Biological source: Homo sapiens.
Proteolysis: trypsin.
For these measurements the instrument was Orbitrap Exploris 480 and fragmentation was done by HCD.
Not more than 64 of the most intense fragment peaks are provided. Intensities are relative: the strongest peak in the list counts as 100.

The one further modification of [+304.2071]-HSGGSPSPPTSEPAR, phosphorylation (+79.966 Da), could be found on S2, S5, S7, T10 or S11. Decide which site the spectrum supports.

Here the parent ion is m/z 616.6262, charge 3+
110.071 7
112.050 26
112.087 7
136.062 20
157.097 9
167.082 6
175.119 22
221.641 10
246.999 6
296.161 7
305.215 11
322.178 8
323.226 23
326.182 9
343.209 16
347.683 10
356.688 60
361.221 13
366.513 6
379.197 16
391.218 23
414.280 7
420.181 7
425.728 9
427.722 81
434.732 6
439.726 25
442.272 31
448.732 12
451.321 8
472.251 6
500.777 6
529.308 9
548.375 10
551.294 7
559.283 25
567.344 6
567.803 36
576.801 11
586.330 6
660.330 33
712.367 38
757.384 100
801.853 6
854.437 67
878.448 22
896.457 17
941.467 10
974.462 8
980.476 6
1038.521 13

The signal assigned to y(9) at 941.467 and y(10) at 1038.521 is compatible with S5 and not with S7. Fits S5, not S2: b(4)++ at 322.178, b(2) at 529.308 and b(3) at 586.330. Take y(8)++ at 427.722, y(7) at 757.384 and y(8) at 854.437: this evidence fits S5 and not T10. Modification site S5, peptide [+304.2071]-HSGGS[+79.9663]PSPPTSEPAR.

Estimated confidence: high
Fragment assignments:
immonium H	110.071
immonium R-NH3	112.087
y(1)	175.119
b(1)++	221.641
internal PPT	296.161
whole tag	305.215
b(4)++	322.178
y(3)-NH3	326.182
y(3)	343.209
b(5)-H3PO4++	356.688
y(7)++	379.197
a(1)	414.280
y(8)++	427.722
b(1)	442.272
b(7)-H3PO4++	448.732
y(4)	472.251
b(2)	529.308
y(5)	559.283
b(3)	586.330
y(6)	660.330
b(5)-H3PO4	712.367
y(7)	757.384
b(13)++	801.853
y(8)	854.437
b(7)-H3PO4	896.457
y(9)	941.467
y(10)	1038.521